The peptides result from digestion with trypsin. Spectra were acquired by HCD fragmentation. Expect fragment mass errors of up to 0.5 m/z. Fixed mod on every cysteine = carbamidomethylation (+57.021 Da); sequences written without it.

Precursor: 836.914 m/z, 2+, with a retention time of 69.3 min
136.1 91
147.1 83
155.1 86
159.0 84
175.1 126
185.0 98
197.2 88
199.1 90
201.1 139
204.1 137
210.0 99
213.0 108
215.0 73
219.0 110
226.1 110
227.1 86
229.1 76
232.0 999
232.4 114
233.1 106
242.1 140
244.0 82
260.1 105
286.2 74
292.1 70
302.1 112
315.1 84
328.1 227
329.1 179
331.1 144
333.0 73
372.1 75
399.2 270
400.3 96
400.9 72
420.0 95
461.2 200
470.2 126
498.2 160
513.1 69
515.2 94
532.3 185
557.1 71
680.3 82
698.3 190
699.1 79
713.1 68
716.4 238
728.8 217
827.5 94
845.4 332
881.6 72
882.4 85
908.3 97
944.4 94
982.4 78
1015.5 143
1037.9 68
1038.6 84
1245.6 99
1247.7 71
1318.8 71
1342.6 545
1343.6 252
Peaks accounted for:
147.1 → y1 +K
204.1 → y2 +G
461.2 → y5 +GSL
532.3 → y6 +A
716.4 → y8 +AL
845.4 → y9 +E
944.4 → y10 +V
1015.5 → y11 +A
1245.6 → y13 +DD
1342.6 → y14 +P
232.0 → b2 +[Carbamyl]-GM
331.1 → b3 +V
698.3 → y8-18
827.5 → y9-18
215.0 → b2-17
515.2 → a5
1343.6 → y14 iso1
Ranked matches:
1. [Carbamyl]-GMVPDDAVEALAGSLGK (85%)
2. something unlisted (15%)
Formula: C70H117N19O26S
Backbone bonds with an ion: 11 of 16
Measured neutral mass: 1671.813 Da